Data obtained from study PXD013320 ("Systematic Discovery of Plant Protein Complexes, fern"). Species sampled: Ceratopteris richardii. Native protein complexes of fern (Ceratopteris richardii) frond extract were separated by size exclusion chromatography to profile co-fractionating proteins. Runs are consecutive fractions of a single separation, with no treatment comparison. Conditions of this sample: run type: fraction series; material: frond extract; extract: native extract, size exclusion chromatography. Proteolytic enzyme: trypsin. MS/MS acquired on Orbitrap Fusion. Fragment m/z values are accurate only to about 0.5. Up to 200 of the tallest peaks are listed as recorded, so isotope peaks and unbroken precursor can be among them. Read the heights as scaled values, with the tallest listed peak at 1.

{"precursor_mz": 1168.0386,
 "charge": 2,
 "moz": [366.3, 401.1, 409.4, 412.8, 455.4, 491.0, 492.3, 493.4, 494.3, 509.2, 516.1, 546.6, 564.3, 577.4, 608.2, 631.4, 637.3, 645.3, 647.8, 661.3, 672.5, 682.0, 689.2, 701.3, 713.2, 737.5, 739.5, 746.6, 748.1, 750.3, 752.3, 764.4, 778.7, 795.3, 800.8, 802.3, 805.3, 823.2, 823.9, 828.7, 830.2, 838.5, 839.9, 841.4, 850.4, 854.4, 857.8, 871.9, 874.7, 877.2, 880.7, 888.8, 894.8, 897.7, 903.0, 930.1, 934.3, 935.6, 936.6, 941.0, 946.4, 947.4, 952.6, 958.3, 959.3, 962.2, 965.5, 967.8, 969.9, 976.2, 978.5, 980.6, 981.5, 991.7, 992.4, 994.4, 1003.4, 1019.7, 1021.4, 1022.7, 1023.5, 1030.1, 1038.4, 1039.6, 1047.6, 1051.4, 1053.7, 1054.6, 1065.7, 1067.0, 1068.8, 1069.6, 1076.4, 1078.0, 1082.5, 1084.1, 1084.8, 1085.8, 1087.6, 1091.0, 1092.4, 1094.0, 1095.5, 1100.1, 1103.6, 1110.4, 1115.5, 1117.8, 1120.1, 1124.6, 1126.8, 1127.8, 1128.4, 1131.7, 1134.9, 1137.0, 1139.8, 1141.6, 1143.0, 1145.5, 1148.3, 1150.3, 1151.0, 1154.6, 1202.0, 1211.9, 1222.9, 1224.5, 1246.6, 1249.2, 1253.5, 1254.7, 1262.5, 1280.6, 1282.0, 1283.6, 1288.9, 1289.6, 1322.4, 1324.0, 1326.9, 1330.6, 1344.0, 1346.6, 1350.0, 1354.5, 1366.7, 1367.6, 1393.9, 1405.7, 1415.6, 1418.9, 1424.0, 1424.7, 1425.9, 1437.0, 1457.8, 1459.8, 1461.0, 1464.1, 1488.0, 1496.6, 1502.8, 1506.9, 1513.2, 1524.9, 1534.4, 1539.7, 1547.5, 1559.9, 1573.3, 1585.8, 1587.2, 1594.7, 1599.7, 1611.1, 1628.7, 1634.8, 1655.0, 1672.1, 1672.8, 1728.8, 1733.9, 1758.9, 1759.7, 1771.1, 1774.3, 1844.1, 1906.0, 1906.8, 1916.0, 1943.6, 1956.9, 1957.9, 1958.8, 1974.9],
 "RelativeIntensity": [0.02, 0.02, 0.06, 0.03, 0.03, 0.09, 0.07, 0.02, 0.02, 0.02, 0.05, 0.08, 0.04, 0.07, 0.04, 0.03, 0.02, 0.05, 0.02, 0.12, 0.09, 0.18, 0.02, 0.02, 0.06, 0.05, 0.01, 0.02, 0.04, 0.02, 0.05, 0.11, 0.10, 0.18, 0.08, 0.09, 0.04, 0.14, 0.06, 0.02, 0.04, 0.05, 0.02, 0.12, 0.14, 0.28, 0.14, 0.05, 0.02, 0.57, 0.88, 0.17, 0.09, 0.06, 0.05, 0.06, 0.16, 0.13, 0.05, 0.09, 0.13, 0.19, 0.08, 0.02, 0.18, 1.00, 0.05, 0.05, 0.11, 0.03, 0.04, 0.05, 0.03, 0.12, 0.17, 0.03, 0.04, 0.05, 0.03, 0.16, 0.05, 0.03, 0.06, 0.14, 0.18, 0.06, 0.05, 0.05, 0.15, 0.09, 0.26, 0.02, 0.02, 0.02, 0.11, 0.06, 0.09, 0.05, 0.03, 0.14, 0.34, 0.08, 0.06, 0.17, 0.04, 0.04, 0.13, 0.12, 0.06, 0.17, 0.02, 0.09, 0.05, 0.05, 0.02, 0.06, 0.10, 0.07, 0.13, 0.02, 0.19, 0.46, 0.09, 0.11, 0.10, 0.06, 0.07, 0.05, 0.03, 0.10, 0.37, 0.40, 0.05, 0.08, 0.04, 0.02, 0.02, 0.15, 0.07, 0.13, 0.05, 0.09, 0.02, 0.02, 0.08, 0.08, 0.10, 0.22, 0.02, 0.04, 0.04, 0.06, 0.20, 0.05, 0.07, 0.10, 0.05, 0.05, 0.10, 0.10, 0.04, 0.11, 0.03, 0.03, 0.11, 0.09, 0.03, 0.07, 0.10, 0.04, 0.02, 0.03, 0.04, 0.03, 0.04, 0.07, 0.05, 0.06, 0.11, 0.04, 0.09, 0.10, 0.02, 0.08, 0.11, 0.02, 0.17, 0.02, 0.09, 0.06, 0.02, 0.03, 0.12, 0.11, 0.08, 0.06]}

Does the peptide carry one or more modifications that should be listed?
None to report.

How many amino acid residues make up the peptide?
A total of 21 residues.

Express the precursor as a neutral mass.
2334.063 Da, the result of (m/z minus 1.00728) times 2.

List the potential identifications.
{"QIGMFSFTGLSQSQSENMTNK": 0.99}

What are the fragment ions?
b5	577.4
y7	823.2
y8-NH3	934.3
y9-NH3	1021.4
y9	1038.4
y19²⁺	1047.6
b10	1082.5
y11	1253.5
b12-NH3	1280.6
y12 or b13-H2O	1366.7
b13-NH3	1367.6
y13-H2O	1405.7
y14	1524.9
b15	1599.7
b16	1728.8
y16	1758.9
y17	1906.0
b18-NH3	1956.9
b18-NH3 M+1	1957.9

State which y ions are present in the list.
y7, y9, y11, y14, y16, y17 and y19.

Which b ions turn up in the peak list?
b5, b10, b15 and b16.